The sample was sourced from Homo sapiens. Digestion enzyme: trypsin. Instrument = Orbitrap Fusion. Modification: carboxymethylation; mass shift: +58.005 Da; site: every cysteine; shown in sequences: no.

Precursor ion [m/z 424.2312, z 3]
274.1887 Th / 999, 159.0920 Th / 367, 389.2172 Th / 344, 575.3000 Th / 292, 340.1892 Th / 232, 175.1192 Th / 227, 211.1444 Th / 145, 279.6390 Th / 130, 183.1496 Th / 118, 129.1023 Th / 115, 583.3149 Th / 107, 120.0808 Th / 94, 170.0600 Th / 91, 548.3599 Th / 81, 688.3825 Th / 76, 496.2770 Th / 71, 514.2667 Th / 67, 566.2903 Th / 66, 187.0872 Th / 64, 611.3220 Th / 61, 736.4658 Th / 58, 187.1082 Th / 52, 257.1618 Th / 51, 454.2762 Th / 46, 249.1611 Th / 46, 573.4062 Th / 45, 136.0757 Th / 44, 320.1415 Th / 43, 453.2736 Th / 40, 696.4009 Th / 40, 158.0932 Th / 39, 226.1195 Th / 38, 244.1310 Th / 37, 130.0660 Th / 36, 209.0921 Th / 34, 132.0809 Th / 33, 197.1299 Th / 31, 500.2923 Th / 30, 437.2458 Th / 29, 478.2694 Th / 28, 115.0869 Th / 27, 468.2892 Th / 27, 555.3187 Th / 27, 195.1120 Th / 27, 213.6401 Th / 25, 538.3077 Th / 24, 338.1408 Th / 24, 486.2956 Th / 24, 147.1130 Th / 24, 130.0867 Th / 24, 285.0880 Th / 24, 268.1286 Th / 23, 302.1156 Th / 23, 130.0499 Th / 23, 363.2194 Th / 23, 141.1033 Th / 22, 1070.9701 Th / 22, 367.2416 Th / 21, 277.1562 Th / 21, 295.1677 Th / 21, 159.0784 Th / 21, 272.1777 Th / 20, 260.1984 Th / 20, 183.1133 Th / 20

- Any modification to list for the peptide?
  No, none.

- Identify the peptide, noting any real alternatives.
  DKPLELWDVR
Posterior probability: 0.99

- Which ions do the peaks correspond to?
  158.0932 (y(1)-NH3), 159.0920 (W immonium), 175.1192 (y(1)), 183.1496 (int(PL-CO)), 195.1120 (y(3)++), 211.1444 (int(PL)), 226.1195 (b(2)-H2O), 244.1310 (b(2)), 257.1618 (y(2)-NH3), 274.1887 (y(2)), 279.6390 (y(4)-NH3++), 302.1156 (int(WD)), 340.1892 (b(6)-NH3++), 389.2172 (y(3)), 437.2458 (b(4)-NH3), 453.2736 (int(PLEL)), 454.2762 (b(4)), 514.2667 (int(LWDV)), 555.3187 (a(5)), 566.2903 (b(5)-NH3), 575.3000 (y(4)), 583.3149 (b(5)), 688.3825 (y(5)), 696.4009 (b(6))

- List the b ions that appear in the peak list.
  b2, b4, b5 and b6.

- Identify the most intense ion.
  The identity of the m/z 274.1887 peak is y(2): the last 2 residues (VR), charge 1+.

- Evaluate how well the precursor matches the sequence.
  Calculation gives m/z 424.2312, hence an error of 0.0 ppm.